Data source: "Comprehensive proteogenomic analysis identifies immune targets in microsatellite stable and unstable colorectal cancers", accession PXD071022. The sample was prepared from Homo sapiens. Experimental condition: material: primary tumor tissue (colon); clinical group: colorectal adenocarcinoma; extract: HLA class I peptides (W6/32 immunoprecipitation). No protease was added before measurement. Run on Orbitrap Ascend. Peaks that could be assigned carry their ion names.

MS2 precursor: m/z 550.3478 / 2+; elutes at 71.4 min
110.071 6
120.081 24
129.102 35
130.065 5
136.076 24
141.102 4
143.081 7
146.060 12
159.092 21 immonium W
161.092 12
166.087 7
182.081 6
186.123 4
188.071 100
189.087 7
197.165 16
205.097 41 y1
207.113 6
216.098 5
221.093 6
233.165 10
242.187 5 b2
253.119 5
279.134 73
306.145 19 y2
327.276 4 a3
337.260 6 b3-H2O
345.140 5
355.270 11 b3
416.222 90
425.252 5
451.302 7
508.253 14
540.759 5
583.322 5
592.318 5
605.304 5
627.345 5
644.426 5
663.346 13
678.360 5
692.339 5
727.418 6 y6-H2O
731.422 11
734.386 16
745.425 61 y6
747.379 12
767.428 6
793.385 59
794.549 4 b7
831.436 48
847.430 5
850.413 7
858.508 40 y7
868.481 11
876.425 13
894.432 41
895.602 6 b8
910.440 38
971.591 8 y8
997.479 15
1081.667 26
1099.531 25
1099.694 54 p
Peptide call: KIIPKTLTW
Assignment confidence: 99%
Chemical formula: C54H90N12O12
Theoretical neutral mass: 1098.6801 Da
Matched intensity: 25%
Cleavages seen: 5 of 8
Source protein: Lymphocyte antigen 75 (LY75, O60449)
Location: 1116-1124
Organism: Homo sapiens
Observed mass: 1098.681 Da
Probably co-isolated: TSYRIGDTW (2+), giving b2 189.087, b4 508.253, b6 678.360, y6 747.379, b7 793.385, b8 894.432, y7 910.440, y8 997.479